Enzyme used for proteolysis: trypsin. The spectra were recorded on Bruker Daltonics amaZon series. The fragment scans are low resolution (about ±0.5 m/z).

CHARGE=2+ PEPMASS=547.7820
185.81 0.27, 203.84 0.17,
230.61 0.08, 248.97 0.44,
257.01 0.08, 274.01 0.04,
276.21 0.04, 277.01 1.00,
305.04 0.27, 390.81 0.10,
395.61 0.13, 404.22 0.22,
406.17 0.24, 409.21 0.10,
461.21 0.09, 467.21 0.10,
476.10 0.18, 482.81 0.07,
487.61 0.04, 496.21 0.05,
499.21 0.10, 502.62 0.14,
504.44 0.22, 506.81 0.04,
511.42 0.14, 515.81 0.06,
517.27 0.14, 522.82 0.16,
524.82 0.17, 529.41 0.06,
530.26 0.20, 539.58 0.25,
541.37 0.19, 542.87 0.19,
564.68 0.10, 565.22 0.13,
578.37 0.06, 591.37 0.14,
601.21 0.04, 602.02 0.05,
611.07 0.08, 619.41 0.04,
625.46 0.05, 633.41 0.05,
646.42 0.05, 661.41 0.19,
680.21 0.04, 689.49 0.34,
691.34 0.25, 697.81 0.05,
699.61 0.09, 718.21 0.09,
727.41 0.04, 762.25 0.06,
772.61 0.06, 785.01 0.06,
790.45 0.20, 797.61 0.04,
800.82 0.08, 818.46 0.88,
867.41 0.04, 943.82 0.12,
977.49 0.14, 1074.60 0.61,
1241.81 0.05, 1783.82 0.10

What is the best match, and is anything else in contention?
FEEGEVVTGK (confidence 98%)

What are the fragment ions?
a2 at 248.97, b2 at 277.01, y3 at 305.04, y4 at 404.22, b3 at 406.17, p-NH3²⁺ at 539.58, y7 at 689.49, b6 at 691.34, a7 at 762.25, b7 at 790.45, y8 at 818.46